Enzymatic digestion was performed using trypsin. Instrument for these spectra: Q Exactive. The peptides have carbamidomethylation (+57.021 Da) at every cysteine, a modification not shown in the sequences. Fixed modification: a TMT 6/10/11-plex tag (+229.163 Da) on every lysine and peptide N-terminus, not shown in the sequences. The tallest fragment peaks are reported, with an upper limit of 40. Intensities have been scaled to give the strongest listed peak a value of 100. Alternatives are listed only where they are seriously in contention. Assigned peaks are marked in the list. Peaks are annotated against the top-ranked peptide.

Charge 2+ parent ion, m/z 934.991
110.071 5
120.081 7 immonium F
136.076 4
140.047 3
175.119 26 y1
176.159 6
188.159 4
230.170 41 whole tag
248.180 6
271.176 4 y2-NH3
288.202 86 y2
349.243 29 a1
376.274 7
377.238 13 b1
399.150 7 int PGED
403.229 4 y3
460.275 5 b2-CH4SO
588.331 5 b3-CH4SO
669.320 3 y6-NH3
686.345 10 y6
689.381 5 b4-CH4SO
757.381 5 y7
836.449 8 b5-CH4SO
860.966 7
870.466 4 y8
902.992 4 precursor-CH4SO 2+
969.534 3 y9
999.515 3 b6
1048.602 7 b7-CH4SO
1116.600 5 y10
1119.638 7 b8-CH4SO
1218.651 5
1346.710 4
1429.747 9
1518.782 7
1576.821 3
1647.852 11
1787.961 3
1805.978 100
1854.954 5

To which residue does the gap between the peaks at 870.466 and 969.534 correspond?
gap=99.068; residue=valine (V); residue mass=99.068

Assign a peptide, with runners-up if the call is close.
1. FM[+15.9949]QTFVLAPGEDIR (secure, 99%)